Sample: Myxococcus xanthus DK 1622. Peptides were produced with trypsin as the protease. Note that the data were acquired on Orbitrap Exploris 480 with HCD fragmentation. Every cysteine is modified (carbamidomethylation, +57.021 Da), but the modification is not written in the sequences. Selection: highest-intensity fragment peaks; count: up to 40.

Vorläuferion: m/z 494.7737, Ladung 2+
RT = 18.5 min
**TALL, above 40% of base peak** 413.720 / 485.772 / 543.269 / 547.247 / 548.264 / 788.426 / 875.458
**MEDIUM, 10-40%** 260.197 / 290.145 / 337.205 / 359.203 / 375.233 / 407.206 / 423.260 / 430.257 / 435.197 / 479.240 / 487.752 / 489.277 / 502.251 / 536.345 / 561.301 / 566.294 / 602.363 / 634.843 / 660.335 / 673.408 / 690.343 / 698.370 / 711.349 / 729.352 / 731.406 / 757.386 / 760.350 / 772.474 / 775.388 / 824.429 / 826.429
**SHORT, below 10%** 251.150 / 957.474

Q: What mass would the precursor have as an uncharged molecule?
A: 987.533 Da = 2 × (m/z − 1.00728).

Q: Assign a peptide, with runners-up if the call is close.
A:
- LSGELNLSR | 99%

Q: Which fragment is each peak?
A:
m/z 485.772: parent-H2O(2+)
m/z 788.426: y7
m/z 875.458: y8
m/z 602.363: y5
m/z 489.277: y4
m/z 375.233: y3
m/z 731.406: y6
Likely co-fragmented peptide: LNHHPVQMQMPIGAEDR/4 at m/z 493.99, with y2 290.145, b4 502.251, y5 547.247, y6 660.335, b6 698.370, y7 757.386, b7 826.429, b8 957.474